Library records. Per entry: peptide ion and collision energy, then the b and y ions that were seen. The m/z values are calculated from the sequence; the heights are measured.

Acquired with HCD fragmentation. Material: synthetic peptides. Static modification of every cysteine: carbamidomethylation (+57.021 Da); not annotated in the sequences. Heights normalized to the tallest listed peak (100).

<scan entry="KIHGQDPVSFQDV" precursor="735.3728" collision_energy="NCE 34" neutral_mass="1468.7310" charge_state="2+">
<MZ>118.086 233.113 242.186 340.180 361.172 379.245 388.706 436.267 438.240 481.756 508.240 555.291 564.325 595.272 619.320 676.833 679.352 776.405 791.393 875.473 962.505 1109.574 1228.559 1237.632</MZ>
<ab>30.00 29.00 7.00 11.00 24.00 35.01 22.00 5.00 21.00 31.01 4.00 10.00 18.99 2.00 9.00 8.00 100.00 11.00 9.00 68.99 34.01 26.00 2.00 5.00</ab>
<ann>"y1" "y2" "b2" "b6++" "y3" "b3" "b7++" "b4" "b8++" "b9++" "y4" "b10++" "b5" "y5" "b11++" "b12++" "b6" "b7" "y7" "b8" "b9" "b10" "y11" "b11"</ann>
</scan>

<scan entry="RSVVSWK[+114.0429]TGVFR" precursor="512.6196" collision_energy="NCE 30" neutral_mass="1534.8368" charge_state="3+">
<MZ>175.119 290.166 322.187 343.209 358.198 411.235 421.256 442.277 478.277 479.267 504.275 529.309 529.791 547.791 579.325 715.389 821.463 957.526 1007.542 1094.574</MZ>
<ab>7.00 1.00 8.00 8.00 1.00 11.00 5.00 18.99 38.99 13.00 6.00 25.00 2.00 2.00 100.00 27.00 17.00 2.00 2.00 2.00</ab>
<ann>"y1" "y5++" "y2" "b3" "b6++" "y6++" "y3" "b4" "y4" "b7++" "y7++" "b5" "b8++" "y8++" "y5" "b6" "y6" "b7" "y7" "y8"</ann>
</scan>

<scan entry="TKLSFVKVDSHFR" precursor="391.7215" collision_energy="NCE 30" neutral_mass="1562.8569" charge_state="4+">
<MZ>175.119 230.127 230.150 273.643 322.187 331.156 378.873 380.690 407.884 430.266 444.738 445.579 459.246 488.277 494.272 509.800 546.278 567.806 577.334 611.322 661.305 667.864 760.374 888.469 987.537</MZ>
<ab>70.02 35.01 12.50 79.98 71.24 16.25 15.00 39.99 21.25 7.50 86.23 17.50 27.49 15.00 38.75 3.75 47.51 32.50 13.75 100.00 93.75 10.00 89.99 39.99 7.50</ab>
<ann>"y1" "y3++" "b2" "y4++" "y2" "y5++" "y9+++" "y6++" "y10+++" "b4" "y7++" "y11+++" "y3" "y12+++" "y8++" "b9++" "y4" "y9++" "b5" "y10++" "y5" "y11++" "y6" "y7" "y8"</ann>
</scan>

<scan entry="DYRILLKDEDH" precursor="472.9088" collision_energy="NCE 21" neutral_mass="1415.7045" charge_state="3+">
<MZ>156.077 271.104 322.138 331.187 378.680 400.146 509.290 515.173 548.283 569.814 573.811 631.325 643.268 661.367 756.352 774.451</MZ>
<ab>55.56 25.93 37.03 18.51 25.93 11.11 22.22 85.17 14.82 7.41 44.44 100.00 51.85 48.15 14.82 55.56</ab>
<ann>"y1" "y2" "y5++" "b5++" "y6++" "y3" "b8++" "y4" "b4" "y9++" "b9++" "b10++" "y5" "b5" "y6" "b6"</ann>
</scan>

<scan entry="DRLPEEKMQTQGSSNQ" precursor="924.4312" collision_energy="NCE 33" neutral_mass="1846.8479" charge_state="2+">
<MZ>147.076 261.119 272.135 348.151 385.219 492.205 611.315 620.263 678.832 721.311 740.357 794.375 851.397 866.918 868.452 999.493 1108.505 1127.551 1228.599 1356.658</MZ>
<ab>100.00 64.01 66.02 36.01 98.00 43.99 100.00 41.99 18.01 30.00 87.99 20.00 81.98 28.00 77.98 26.00 18.01 46.00 30.00 18.01</ab>
<ann>"y1" "y2" "b2" "y3" "b3" "y5" "b5" "y6" "b11++" "y7" "b6" "b14++" "b15++" "y15++" "b7" "b8" "y10" "b9" "b10" "b11"</ann>
</scan>

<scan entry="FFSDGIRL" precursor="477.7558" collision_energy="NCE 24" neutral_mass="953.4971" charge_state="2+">
<MZ>132.102 288.203 295.144 382.176 404.222 412.208 458.309 573.336 660.367 807.436 823.410</MZ>
<ab>2.00 2.00 23.00 3.00 3.00 3.00 10.00 9.00 100.00 14.00 2.00</ab>
<ann>"y1" "y2" "b2" "b3" "y7++" "b7++" "y4" "y5" "y6" "y7" "b7"</ann>
</scan>

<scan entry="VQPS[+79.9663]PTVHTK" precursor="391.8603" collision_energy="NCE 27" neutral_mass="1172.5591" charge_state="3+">
<MZ>147.113 193.113 228.134 242.648 248.160 341.698 385.219 473.723 484.288 585.336 682.388 849.387</MZ>
<ab>16.00 3.00 100.00 3.00 38.99 20.00 45.00 79.00 18.01 17.00 81.01 11.00</ab>
<ann>"y1" "y3++" "b2" "y4++" "y2" "y6++" "y3" "y8++" "y4" "y5" "y6" "y7"</ann>
</scan>

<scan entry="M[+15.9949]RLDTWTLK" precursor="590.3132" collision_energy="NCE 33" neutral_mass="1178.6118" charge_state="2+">
<MZ>147.113 260.197 361.245 410.195 460.718 516.795 532.255 547.324 633.302 648.372 763.398 819.382 920.429 1033.514</MZ>
<ab>100.00 58.98 28.00 6.00 6.00 3.00 27.00 6.00 38.99 20.00 6.00 36.01 50.98 18.01</ab>
<ann>"y1" "y2" "y3" "b6++" "b7++" "y8++" "b4" "y4" "b5" "y5" "y6" "b6" "b7" "b8"</ann>
</scan>

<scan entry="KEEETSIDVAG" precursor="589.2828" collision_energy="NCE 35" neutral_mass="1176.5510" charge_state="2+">
<MZ>147.076 246.145 258.145 387.187 409.201 466.714 516.230 561.288 617.278 704.310 817.394 932.421 1031.489</MZ>
<ab>75.37 5.80 8.70 8.70 1.45 7.25 10.15 4.35 11.60 27.53 13.05 100.00 14.49</ab>
<ann>"y2" "y3" "b2" "b3" "b7++" "b8++" "b4" "y6" "b5" "b6" "b7" "b8" "b9"</ann>
</scan>